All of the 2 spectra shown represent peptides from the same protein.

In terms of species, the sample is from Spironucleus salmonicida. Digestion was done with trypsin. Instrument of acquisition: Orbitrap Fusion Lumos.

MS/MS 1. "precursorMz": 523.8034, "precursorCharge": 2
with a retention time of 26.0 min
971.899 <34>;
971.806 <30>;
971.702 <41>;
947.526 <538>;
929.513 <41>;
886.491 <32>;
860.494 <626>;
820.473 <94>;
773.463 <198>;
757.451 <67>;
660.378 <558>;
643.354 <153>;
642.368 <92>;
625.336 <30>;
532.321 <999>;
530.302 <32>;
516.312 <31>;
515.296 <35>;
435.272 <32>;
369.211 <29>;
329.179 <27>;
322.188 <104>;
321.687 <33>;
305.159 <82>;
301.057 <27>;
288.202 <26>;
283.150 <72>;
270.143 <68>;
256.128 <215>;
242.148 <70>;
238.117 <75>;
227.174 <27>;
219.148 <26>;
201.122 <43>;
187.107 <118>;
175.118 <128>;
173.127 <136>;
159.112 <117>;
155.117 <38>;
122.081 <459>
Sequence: VSSIQPIFR (prob. 99%)
What each peak is: y1 = 175.118, y2 = 322.188, y3 = 435.272, y4 = 532.321, y5 = 660.378, y6 = 773.463, y7 = 860.494, y8 = 947.526, b2 = 187.107, y2-NH3 = 305.159, y5-NH3 = 643.354, y8-H2O = 929.513, b3-H2O = 256.128, b4-H2O = 369.211, a2 = 159.112, internal-SI-CO = 173.127, internal-SI = 201.122, internal-IQ = 242.148, internal-SIQ = 329.179

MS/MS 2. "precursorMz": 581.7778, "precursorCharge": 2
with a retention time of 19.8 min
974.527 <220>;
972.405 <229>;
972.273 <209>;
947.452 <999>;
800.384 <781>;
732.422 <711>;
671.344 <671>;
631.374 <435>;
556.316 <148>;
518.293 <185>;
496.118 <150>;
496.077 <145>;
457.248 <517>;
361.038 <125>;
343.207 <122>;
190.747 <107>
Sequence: NTFEDVNPAR (prob. 99%)
What each peak is: y3 = 343.207, y4 = 457.248, y5 = 556.316, y6 = 671.344, y7 = 800.384, y8 = 947.452

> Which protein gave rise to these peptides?
WD40 and SMC domain-containing protein (SS50377_12942, V6LQX5).

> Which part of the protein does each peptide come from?
NTFEDVNPAR (292-301), VSSIQPIFR (652-660).

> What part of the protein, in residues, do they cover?
covered=19; length=1471 residues; coverage=1%